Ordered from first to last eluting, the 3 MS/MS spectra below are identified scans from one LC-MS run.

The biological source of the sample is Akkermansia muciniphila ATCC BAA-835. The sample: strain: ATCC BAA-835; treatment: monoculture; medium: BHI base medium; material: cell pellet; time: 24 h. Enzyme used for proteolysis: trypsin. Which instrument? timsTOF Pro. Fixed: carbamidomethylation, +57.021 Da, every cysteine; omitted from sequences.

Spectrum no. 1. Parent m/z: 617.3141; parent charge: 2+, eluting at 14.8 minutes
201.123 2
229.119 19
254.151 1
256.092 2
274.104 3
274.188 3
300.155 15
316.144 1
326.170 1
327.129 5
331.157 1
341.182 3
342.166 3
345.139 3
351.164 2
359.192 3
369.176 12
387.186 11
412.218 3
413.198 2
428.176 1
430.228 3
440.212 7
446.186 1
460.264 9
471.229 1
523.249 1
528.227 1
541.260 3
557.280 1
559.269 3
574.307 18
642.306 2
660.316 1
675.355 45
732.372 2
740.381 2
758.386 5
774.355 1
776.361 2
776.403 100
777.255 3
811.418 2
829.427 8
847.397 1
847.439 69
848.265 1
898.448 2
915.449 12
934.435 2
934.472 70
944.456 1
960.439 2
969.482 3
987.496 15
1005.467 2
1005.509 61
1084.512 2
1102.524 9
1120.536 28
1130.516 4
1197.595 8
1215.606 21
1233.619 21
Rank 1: LDASATTNWVR
Estimated probability: 99%
Marked peaks:
274.188,y2
460.264,y3
574.307,y4
675.355,y5
776.403,y6
847.439,y7
934.472,y8
1005.509,y9
1120.536,y10
229.119,b2
300.155,b3
387.186,b4
559.269,b6
660.316,b7
774.355,b8
960.439,b9
557.280,y4-NH3
758.386,y6-H2O
829.427,y7-H2O
987.496,y9-H2O
1102.524,y10-H2O
369.176,b4-H2O
440.212,b5-H2O
541.260,b6-H2O
642.306,b7-H2O
201.123,a2
359.192,a4
1233.619,precursor
256.092,internal DAS-H2O
274.104,internal DAS
331.157,internal ASAT
345.139,internal DASA

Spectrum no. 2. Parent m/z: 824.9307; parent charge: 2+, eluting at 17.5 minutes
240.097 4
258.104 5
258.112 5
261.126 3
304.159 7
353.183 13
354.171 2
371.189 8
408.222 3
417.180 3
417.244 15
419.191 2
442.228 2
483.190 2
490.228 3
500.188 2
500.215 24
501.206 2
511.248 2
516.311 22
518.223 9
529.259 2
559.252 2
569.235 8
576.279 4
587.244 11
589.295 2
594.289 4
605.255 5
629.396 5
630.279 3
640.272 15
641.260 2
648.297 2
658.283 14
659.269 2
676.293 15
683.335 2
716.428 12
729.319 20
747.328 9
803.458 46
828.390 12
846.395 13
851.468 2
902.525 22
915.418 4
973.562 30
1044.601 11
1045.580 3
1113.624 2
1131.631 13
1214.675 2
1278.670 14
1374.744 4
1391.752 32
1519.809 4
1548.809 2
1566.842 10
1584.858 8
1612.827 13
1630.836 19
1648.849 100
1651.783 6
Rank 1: EQLM(+15.99)SAAVSSIVIER
Estimated probability: 99%
Marked peaks:
304.159,y2
417.244,y3
516.311,y4
629.396,y5
716.428,y6
803.458,y7
902.525,y8
973.562,y9
1044.601,y10
1131.631,y11
1278.670,y12
1391.752,y13
1519.809,y14
258.104,b2
371.189,b3
518.223,b4
605.255,b5
676.293,b6
747.328,b7
846.395,b8
1113.624,y11-H2O
1214.675,y12-CH4SO
240.097,b2-H2O
353.183,b3-H2O
500.215,b4-H2O
587.244,b5-H2O
658.283,b6-H2O
659.269,b6-NH3
683.335,b7-CH4SO
729.319,b7-H2O
828.390,b8-H2O
915.418,b9-H2O
490.228,a4
648.297,a6
1648.849,precursor
261.126,internal LM(+15.99)
419.191,internal LM(+15.99)SA

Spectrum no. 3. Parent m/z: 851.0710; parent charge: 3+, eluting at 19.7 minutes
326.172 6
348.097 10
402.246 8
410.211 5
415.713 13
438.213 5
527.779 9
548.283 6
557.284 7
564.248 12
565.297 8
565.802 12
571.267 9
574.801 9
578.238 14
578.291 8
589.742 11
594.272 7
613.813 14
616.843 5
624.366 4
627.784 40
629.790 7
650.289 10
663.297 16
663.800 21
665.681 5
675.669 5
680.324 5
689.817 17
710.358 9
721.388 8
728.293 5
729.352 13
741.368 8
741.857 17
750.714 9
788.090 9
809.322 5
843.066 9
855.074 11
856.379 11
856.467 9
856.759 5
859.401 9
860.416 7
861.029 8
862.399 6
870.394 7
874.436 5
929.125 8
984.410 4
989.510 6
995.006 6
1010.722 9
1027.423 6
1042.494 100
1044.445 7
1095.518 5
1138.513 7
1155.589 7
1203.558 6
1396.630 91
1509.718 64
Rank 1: VEHMACGIEQVAALPDPVGECIR
Estimated probability: 90%
Marked peaks:
415.713,y7 2+
1042.494,y9
1155.589,y10
578.291,y10 2+
613.813,y11 2+
729.352,y20 3+
728.293,b6
1027.423,b9
578.238,b10 2+
627.784,b11 2+
663.297,b12 2+
1396.630,b13
1509.718,b14
689.817,b13-H2O 2+
326.172,internal LPD
663.800,b12 2+ iso1